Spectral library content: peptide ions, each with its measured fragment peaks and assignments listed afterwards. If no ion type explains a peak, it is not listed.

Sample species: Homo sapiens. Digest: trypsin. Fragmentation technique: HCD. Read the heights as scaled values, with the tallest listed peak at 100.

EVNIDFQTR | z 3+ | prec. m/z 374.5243
120.081 (100) immonium F, 325.151 (52) b_3-H2O, 386.215 (47) y_3-H2O, 533.283 (47) y_4-H2O, 343.162 (42) b_3,
200.139 (39) int NI-CO, 201.123 (36) a_2, 648.311 (33) y_5-H2O, 211.108 (31) b_2-H2O, 276.167 (30) y_2,
551.295 (29) y_4, 404.225 (27) y_3, 387.198 (24) y_3-NH3, 175.119 (24) y_1, 258.156 (19) y_2-H2O,
228.134 (19) int NI, 229.119 (13) b_2, 666.321 (9) y_5, 438.236 (8) b_4-H2O, 158.093 (8) y_1-NH3,
456.244 (7) b_4, 267.145 (7) y_4-H2O++, 428.249 (6) a_4
Confidence: confident, 99%